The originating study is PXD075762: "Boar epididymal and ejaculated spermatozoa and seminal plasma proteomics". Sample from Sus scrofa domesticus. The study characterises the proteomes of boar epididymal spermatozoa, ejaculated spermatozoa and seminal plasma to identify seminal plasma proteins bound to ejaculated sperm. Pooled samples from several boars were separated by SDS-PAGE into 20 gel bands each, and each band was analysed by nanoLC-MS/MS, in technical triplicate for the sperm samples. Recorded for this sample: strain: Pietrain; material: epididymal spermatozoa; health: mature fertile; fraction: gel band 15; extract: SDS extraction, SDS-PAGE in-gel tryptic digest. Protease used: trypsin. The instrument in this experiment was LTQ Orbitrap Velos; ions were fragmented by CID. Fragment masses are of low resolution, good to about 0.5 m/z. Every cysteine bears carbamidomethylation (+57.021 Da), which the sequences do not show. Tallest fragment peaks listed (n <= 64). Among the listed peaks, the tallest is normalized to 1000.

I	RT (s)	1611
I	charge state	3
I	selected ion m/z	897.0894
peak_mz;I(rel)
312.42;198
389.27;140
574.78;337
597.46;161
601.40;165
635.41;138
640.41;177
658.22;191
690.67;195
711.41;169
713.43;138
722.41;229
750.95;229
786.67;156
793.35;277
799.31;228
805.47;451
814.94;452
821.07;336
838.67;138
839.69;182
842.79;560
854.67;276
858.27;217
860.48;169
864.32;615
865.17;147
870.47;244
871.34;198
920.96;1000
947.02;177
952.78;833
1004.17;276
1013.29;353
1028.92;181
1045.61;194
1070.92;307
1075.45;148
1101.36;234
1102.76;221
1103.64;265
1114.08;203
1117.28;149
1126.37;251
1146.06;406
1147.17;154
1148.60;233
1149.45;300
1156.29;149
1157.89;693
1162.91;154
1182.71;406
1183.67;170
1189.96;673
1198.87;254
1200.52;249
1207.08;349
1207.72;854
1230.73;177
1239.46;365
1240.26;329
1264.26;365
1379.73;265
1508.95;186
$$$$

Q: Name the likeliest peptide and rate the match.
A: VLVSSDGKPLADKDYCNEEM(ox)KM(ox)K
Confidence: high

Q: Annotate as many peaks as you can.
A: {"y8": 1101.36, "y9": 1264.26, "y10": 1379.73, "y15++": 952.78, "y15+++": 635.41, "y18++": 1102.76, "y19++": 1146.06, "y20++": 1189.96, "y21++": 1239.46, "y22+++": 864.32, "b3": 312.42, "b6": 601.40, "b7": 658.22, "b12": 1182.71, "b14++": 713.43, "b21++": 1198.87, "b7-H2O": 640.41, "b8 or b15-NH3++": 786.67, "b12 isotope": 1183.67}

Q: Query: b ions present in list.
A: b3, b6, b7, b12, b14 and b21.

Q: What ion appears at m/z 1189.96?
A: Ion y20++ is the peak at m/z 1189.96: the last 20 residues (SSDGKPLADKDYCNEEMKMK), charge 2+.